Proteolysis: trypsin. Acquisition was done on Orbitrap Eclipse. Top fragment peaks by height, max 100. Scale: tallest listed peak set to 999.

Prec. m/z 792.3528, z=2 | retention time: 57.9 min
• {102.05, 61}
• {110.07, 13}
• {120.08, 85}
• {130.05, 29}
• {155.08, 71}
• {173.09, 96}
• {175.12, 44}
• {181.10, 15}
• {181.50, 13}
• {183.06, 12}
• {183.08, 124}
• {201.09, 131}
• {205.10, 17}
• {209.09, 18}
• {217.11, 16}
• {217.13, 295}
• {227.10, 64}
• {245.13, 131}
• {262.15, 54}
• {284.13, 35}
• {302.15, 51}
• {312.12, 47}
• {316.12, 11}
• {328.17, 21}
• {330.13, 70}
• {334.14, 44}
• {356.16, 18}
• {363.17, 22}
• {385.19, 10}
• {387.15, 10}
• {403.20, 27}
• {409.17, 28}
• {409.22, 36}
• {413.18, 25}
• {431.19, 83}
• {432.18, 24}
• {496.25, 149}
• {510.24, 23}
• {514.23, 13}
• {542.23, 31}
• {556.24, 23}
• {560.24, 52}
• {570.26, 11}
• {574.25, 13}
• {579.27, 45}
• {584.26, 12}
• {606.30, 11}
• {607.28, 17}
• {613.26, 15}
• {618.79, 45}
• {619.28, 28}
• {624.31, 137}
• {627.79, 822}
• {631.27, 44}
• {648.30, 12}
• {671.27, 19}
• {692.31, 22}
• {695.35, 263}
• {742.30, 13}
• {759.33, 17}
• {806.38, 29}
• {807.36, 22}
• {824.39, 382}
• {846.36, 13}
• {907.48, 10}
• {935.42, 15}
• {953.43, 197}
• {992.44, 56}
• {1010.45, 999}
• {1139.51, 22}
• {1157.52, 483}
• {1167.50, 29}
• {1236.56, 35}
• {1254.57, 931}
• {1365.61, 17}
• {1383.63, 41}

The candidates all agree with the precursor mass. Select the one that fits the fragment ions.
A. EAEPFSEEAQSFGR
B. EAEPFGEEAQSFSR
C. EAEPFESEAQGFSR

Final answer: B, EAEPFGEEAQSFSR.

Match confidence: secure
Interpreted peaks: 102.05 a(1)+, 120.08 Imm-F, 173.09 a(2)+, 175.12 y(1)+, 183.08 b(2)-H2O+, 201.09 b(2)+, 205.10 int. FG, 209.09 int. EP-H2O, 217.13 int. PF-CO, 227.10 int. EP, 245.13 int. PF, 262.15 y(2)+, 302.15 int. PFG, 312.12 b(3)-H2O+, 316.12 int. GEE, 330.13 b(3)+, 334.14 int. FGE, 363.17 int. QSF, 409.17 b(4)-H2O+, 409.22 y(3)+, 431.19 int. EPFG, 496.25 y(4)+, 556.24 b(5)-H2O+, 560.24 int. PFGEE, 570.26 y(10)-H2O++, 574.25 b(5)+, 579.27 y(10)++, 606.30 y(5)-H2O+, 607.28 y(5)-NH3+, 613.26 b(6)-H2O+, 618.79 y(11)-H2O++, 619.28 y(11)-NH3++, 624.31 y(5)+, 627.79 y(11)++, 631.27 b(6)+, 692.31 y(12)++, 695.35 y(6)+, 742.30 b(7)-H2O+, 806.38 y(7)-H2O+, 807.36 y(7)-NH3+, 824.39 y(7)+, 935.42 y(8)-H2O+, 953.43 y(8)+, 992.44 y(9)-H2O+, 1010.45 y(9)+, 1139.51 y(10)-H2O+, 1157.52 y(10)+, 1236.56 y(11)-H2O+, 1254.57 y(11)+, 1365.61 y(12)-H2O+, 1383.63 y(12)+